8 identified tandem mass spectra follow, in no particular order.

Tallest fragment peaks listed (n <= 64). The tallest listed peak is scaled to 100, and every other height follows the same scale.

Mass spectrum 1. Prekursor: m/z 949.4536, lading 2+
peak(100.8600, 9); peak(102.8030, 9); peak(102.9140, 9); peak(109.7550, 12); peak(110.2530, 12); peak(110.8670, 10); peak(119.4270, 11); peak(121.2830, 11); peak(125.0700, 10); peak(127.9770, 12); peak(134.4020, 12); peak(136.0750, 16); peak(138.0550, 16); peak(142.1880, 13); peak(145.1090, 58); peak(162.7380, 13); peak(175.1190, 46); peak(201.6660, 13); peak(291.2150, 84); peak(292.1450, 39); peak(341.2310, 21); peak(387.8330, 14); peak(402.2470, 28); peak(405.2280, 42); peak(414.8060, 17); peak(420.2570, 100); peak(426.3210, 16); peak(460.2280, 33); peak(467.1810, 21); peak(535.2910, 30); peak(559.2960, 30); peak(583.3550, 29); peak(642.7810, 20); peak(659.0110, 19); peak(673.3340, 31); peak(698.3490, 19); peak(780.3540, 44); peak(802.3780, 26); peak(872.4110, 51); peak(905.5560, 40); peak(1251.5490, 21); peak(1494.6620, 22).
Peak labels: y1 (291.2150); y2 (420.2570); y4 (698.3490); y6 (872.4110); y9 (1251.5490); b1 (292.1450); b2 (405.2280); y2-18 (402.2470); b2-64 (341.2310); b4-64 (583.3550); internal-YTDS (467.1810); imm Y (136.0750); intact tag (145.1090)
Leading candidate: (+144.10)-M(+15.99)LLEYTDSSYDEK(+144.10) (99%)
Mods: an iTRAQ 4-plex tag on the N-terminus, oxidation on M1 and an iTRAQ 4-plex tag on K13
Precursor mass error: +1.1 ppm

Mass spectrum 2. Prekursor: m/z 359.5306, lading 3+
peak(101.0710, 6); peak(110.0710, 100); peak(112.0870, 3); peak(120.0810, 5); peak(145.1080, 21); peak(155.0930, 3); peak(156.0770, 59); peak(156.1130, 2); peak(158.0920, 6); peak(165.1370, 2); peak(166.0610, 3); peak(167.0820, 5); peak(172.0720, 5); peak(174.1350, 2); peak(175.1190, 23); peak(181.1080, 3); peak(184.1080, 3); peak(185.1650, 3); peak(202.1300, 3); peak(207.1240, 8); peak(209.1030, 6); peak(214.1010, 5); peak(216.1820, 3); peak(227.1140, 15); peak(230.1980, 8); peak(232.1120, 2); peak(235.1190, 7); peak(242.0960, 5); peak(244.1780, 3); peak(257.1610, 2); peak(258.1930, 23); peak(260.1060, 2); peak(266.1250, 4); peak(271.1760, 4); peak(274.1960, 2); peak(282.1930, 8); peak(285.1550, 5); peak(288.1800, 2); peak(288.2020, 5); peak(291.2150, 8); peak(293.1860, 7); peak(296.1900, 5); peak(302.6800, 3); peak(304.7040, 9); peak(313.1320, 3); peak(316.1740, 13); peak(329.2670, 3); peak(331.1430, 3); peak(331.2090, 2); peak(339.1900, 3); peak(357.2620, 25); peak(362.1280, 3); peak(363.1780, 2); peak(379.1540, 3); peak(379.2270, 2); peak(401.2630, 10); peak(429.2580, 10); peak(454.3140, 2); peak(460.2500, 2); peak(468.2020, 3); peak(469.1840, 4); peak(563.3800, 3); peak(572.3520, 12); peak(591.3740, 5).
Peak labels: y1 (156.0770); y2 (227.1140); b1 (258.1930); b2 (357.2620); b3 (454.3140); b4 (591.3740); b4^2 (296.1900); y2-18 (209.1030); y4-18 (468.2020); y4-17 (469.1840); a1 (230.1980); a2 (329.2670); a4 (563.3800); internal-PH-28 (207.1240); internal-QM-28 (232.1120); internal-PH (235.1190); internal-QM (260.1060); internal-HQ (266.1250); internal-QMA (331.1430); internal-PHQ (363.1780); imm Q (101.0710); imm H (110.0710); intact tag (145.1080)
Leading candidate: (+144.10)-LVPHQMAH (99%)
Mods: an iTRAQ 4-plex tag on the N-terminus
Precursor mass error: -1.8 ppm

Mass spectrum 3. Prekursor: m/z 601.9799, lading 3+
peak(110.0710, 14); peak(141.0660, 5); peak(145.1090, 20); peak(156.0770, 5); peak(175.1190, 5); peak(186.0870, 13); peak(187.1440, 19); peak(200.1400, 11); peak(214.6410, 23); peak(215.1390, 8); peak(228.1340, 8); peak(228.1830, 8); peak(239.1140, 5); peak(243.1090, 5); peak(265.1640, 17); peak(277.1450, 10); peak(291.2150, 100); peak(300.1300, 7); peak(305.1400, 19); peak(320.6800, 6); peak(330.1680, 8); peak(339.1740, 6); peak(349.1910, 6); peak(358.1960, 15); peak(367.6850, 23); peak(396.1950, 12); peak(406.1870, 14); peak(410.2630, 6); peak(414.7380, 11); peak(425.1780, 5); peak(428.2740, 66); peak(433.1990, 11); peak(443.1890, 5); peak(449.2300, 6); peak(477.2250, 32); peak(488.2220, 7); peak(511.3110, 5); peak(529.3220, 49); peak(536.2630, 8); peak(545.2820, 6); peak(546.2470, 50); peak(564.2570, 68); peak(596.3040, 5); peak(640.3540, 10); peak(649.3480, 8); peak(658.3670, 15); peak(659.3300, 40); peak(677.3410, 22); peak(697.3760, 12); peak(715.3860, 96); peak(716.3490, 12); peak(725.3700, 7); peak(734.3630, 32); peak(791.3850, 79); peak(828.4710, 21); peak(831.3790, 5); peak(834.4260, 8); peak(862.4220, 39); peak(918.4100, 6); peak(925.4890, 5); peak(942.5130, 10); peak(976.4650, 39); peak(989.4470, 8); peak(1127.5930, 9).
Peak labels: y1 (291.2150); y2 (428.2740); y2^2 (214.6410); y3 (529.3220); y3^2 (265.1640); y4 (658.3670); y5 (715.3860); y5^2 (358.1960); y6 (828.4710); y6^2 (414.7380); y7 (942.5130); y10 (1127.5930); b1 (305.1400); b2 (406.1870); b3 (477.2250); b4 (564.2570); b5 (677.3410); b6 (734.3630); b7 (791.3850); b8 (862.4220); b9 (976.4650); y2-18 (410.2630); y3-18 (511.3110); y4-18 (640.3540); y4-18^2 (320.6800); y5-18 (697.3760); y5-18^2 (349.1910); y7-17 (925.4890); b4-18 (546.2470); b5-18 (659.3300); b6-18 (716.3490); a1 (277.1450); a3 (449.2300); a4 (536.2630); a5 (649.3480); a8 (834.4260); prec-17^3 (596.3040); internal-AN (186.0870); internal-NL-28 (200.1400); internal-NL (228.1340); internal-TH (239.1140); internal-GAN (243.1090); internal-GGAN (300.1300); internal-GETH (425.1780); imm H (110.0710); intact tag (145.1090)
Leading candidate: (+144.10)-C(+57.02)TASLGGANLGETHK(+144.10) (99%)
Mods: an iTRAQ 4-plex tag on the N-terminus, carbamidomethylation on C1 and an iTRAQ 4-plex tag on K15
Precursor mass error: -0.6 ppm

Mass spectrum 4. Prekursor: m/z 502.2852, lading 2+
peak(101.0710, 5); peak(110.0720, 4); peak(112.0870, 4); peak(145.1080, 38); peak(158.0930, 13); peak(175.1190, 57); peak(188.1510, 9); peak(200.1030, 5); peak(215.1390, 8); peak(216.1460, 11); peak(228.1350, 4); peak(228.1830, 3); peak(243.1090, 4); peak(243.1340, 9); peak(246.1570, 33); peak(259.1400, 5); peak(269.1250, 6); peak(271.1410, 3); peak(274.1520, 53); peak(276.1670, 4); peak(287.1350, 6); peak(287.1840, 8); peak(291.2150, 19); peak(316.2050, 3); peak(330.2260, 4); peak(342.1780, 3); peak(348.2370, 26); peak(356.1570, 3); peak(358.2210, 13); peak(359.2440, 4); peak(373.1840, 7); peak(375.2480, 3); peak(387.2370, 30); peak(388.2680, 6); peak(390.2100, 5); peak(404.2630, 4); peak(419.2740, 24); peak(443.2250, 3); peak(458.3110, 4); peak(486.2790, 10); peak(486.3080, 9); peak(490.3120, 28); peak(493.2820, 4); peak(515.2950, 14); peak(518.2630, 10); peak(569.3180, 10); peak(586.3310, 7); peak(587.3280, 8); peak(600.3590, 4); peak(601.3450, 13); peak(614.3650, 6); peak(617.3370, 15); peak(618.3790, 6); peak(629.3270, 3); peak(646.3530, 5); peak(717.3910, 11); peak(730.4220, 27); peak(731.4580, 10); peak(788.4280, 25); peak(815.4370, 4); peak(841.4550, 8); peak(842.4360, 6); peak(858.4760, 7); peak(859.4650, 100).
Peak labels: y1 (175.1190); y5 (646.3530); y6 (717.3910); y7 (788.4280); b1 (216.1460); b2 (287.1840); b3 (358.2210); b4 (486.2790); b5 (587.3280); y1-17 (158.0930); y2-17 (287.1350); y5-17 (629.3270); b5-18 (569.3180); a1 (188.1510); a3 (330.2260); prec-18^2 (493.2820); internal-AAQ (271.1410); imm Q (101.0710); imm R-17 (112.0870); intact tag (145.1080)
Leading candidate: (+144.10)-AAAQTLER (95%)
Mods: an iTRAQ 4-plex tag on the N-terminus
Precursor mass error: -2.1 ppm

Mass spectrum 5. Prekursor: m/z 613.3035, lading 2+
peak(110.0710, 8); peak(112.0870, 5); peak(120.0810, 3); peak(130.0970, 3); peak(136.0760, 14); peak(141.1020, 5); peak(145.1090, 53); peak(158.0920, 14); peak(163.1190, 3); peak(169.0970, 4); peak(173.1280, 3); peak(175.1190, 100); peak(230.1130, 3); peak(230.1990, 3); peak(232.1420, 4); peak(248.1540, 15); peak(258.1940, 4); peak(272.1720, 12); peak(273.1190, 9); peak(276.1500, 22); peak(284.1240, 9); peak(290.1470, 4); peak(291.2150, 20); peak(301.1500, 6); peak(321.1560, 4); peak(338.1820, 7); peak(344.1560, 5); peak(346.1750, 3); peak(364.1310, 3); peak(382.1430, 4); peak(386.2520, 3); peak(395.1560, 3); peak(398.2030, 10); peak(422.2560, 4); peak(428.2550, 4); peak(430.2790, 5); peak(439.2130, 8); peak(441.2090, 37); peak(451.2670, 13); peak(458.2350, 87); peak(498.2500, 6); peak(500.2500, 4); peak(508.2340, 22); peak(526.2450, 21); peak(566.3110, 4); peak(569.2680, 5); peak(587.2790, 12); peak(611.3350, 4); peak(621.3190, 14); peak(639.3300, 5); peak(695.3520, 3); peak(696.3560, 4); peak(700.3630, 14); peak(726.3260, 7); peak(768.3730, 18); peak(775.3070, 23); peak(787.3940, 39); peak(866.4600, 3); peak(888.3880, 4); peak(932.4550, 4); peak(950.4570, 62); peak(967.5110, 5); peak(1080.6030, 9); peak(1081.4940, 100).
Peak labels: y1 (175.1190); y2 (290.1470); y4 (458.2350); y5 (587.2790); y6 (700.3630); y7 (787.3940); y8 (950.4570); b1 (276.1500); b2 (439.2130); b3 (526.2450); b4 (639.3300); b5 (768.3730); y1-17 (158.0920); y2-17 (273.1190); y3-17 (344.1560); y4-17 (441.2090); y5-18 (569.2680); y8-18 (932.4550); b3-18 (508.2340); b4-18 (621.3190); a1 (248.1540); a3 (498.2500); a4 (611.3350); internal-PA-28 (141.1020); internal-PA (169.0970); internal-PAD (284.1240); imm R-17 (112.0870); imm Y (136.0760); intact tag (145.1090)
Leading candidate: (+144.10)-MYSIEPADR (99%)
Mods: an iTRAQ 4-plex tag on the N-terminus
Precursor mass error: -0.5 ppm

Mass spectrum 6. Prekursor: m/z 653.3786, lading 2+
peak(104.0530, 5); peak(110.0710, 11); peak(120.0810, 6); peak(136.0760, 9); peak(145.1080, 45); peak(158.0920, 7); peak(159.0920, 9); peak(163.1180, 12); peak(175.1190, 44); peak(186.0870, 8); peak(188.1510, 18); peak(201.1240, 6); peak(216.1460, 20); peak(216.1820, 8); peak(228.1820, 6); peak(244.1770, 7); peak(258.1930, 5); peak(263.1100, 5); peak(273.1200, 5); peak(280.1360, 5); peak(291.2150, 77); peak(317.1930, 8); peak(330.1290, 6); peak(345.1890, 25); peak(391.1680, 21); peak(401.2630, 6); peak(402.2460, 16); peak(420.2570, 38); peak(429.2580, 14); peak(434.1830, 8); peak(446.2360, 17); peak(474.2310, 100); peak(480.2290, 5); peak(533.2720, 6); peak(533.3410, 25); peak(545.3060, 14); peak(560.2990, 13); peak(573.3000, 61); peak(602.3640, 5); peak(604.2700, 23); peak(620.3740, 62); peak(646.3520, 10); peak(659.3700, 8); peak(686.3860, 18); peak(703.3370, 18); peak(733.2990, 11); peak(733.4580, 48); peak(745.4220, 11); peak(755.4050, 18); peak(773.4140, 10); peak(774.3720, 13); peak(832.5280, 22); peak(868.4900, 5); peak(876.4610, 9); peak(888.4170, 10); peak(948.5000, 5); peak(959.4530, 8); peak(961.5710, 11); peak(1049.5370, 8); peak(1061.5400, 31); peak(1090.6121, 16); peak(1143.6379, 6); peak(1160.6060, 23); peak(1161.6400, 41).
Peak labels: y1 (291.2150); y2 (420.2570); y3 (533.3410); y4 (620.3740); y5 (733.4580); y6 (832.5280); y7 (961.5710); y8 (1090.6121); b1 (216.1460); b2 (345.1890); b3 (474.2310); b4 (573.3000); b5 (686.3860); b6 (773.4140); y2-18 (402.2460); y4-18 (602.3640); b6-18 (755.4050); b7-18 (868.4900); a1 (188.1510); a2 (317.1930); a3 (446.2360); a4 (545.3060); a6 (745.4220); internal-LS (201.1240); intact tag (145.1080)
Leading candidate: (+144.10)-AEEVLSLEK(+144.10) (99%)
Mods: an iTRAQ 4-plex tag on the N-terminus and an iTRAQ 4-plex tag on K9
Precursor mass error: -0.4 ppm

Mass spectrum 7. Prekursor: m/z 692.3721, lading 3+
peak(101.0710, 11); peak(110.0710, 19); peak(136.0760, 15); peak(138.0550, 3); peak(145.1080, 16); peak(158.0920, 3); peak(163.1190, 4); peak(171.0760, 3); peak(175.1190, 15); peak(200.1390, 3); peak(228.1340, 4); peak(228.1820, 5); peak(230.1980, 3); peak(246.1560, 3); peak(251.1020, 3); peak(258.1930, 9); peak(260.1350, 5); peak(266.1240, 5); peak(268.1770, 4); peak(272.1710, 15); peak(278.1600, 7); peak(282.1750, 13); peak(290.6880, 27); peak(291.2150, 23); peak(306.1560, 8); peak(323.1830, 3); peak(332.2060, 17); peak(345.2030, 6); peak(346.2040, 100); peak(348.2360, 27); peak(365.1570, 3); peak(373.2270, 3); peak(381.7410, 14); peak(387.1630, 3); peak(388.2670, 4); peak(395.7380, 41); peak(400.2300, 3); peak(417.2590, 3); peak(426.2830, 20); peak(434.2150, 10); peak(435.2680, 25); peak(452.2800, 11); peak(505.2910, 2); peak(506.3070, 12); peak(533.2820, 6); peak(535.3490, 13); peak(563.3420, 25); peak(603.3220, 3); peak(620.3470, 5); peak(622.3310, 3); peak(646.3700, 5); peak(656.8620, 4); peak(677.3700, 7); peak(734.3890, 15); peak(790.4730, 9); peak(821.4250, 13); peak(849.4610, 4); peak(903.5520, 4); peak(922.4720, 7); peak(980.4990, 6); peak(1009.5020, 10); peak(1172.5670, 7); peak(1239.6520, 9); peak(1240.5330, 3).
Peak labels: y1 (291.2150); y2 (348.2360); y3 (435.2680); y4 (506.3070); y5 (620.3470); y6 (677.3700); y7 (734.3890); y8 (821.4250); y9 (922.4720); y10 (1009.5020); y11 (1172.5670); b1 (258.1930); b3 (426.2830); b4 (563.3420); b4^2 (282.1750); b5^2 (346.2040); b6 (790.4730); b6^2 (395.7380); b7 (903.5520); b7^2 (452.2800); y3-18 (417.2590); y5-17 (603.3220); a1 (230.1980); a4 (535.3490); internal-QV-28 (200.1390); internal-QV (228.1340); internal-YS (251.1020); internal-HQ (266.1240); internal-PAH (306.1560); internal-PAHQ (434.2150); internal-PAHQV (533.2820); internal-PAHQVL (646.3700); imm Q (101.0710); imm H (110.0710); imm Y (136.0760); intact tag (145.1080)
Leading candidate: (+144.10)-IPAHQVLYSTSGGNASGK(+144.10) (99%)
Mods: an iTRAQ 4-plex tag on the N-terminus and an iTRAQ 4-plex tag on K18
Precursor mass error: -5.1 ppm

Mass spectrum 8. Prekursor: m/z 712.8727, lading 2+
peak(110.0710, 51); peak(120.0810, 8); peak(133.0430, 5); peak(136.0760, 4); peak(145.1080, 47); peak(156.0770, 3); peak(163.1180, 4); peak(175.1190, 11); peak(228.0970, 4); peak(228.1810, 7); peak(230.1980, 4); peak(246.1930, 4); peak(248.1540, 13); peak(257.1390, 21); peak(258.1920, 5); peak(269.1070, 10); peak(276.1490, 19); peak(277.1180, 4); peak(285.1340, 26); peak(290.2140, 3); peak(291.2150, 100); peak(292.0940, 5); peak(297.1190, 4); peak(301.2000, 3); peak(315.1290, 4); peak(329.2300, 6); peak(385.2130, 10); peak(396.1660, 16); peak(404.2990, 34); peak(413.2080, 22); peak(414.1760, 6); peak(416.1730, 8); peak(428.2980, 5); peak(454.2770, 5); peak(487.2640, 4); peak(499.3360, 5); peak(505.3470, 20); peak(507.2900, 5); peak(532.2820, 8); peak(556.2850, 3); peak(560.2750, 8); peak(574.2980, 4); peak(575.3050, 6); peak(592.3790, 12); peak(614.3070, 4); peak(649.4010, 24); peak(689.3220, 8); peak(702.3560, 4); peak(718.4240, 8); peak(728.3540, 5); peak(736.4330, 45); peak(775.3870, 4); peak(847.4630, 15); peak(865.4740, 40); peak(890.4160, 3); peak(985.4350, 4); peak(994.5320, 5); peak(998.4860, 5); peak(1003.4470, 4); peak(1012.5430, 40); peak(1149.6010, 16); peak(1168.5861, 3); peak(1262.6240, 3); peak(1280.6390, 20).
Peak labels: y1 (291.2150); y2 (404.2990); y3 (505.3470); y4 (592.3790); y5 (649.4010); y6 (736.4330); y7 (865.4740); y8 (1012.5430); y9 (1149.6010); y9^2 (575.3050); b1 (276.1490); b2 (413.2080); b3 (560.2750); b4 (689.3220); y6-18 (718.4240); y7-18 (847.4630); y8-18 (994.5320); b8-18 (1003.4470); a1 (248.1540); a2 (385.2130); a3 (532.2820); internal-HF-28 (257.1390); internal-FE (277.1180); internal-HF (285.1340); internal-HFE-18 (396.1660); internal-HFE (414.1760); imm H (110.0710); imm F (120.0810); intact tag (145.1080)
Leading candidate: (+144.10)-MHFESGSTLK(+144.10) (99%)
Mods: an iTRAQ 4-plex tag on the N-terminus and an iTRAQ 4-plex tag on K10
Precursor mass error: -4.5 ppm

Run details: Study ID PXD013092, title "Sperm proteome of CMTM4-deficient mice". The sample under study is from Mus musculus. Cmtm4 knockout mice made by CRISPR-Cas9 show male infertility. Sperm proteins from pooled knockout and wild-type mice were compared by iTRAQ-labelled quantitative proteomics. Pooled sperm proteins reduced with DTT, alkylated with iodoacetamide, trypsin digested overnight, iTRAQ labelled; analysed on a Q Exactive. The sample: material: sperm; itraq mix: Cmtm4 knockout and wild type. Digestion of the proteins employed trypsin. Instrument | Q Exactive.